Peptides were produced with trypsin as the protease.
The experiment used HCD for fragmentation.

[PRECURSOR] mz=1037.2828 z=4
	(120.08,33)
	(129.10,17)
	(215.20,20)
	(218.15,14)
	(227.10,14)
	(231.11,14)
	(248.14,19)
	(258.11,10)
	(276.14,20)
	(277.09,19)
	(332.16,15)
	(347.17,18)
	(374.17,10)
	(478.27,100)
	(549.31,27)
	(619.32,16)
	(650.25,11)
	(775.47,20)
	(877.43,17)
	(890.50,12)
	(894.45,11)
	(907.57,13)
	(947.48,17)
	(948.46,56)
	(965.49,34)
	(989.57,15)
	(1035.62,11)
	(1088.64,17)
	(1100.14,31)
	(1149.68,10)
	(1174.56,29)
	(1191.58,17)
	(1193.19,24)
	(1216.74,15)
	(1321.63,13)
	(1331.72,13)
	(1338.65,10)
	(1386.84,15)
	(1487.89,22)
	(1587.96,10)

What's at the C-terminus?
Lysine, i.e. K.

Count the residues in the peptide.
Number of residues: 37.

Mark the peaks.
- 218.15: y(2)
- 478.27: y(4)
- 549.31: y(5)
- 775.47: y(7)
- 890.50: y(8)
- 989.57: y(9)
- 1088.64: y(10)
- 1216.74: y(11)
- 1386.84: y(13)
- 1487.89: y(14)
- 1035.62: y(19)++
- 1100.14: y(20)++
- 1149.68: y(21)++
- 1193.19: y(22)++
- 276.14: b(2)
- 347.17: b(3)
- 894.45: b(8)
- 965.49: b(9)
- 1191.58: b(11)
- 1338.65: b(12)
- 129.10: y(1)-H2O
- 877.43: b(8)-NH3
- 947.48: b(9)-H2O
- 948.46: b(9)-NH3
- 1174.56: b(11)-NH3
- 1321.63: b(12)-NH3
- 248.14: a(2)
- 227.10: int(PE)
- 258.11: int(EQ)
- 277.09: int(M[Oxidation]E)
- 332.16: int(APY)
- 374.17: int(PEF)
- 619.32: int(PIHAEA)
- 650.25: int(PEFM[Oxidation]E)
- 120.08: immonium F

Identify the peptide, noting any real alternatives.
QFAPIHAEAPEFM[Oxidation]EM[Oxidation]SVEQEILVTGIKVVDLLAPYAK
Confidence: 0.99

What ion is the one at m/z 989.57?
m/z 989.57 is assigned as y(9), that is, the last 9 residues (VDLLAPYAK), charge 1+.

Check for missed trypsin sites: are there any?
The enzyme failed to cut after K27, giving a count of 1.

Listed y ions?
y2, y4, y5, y7, y8, y9, y10, y11, y13, y14, y19, y20, y21 and y22.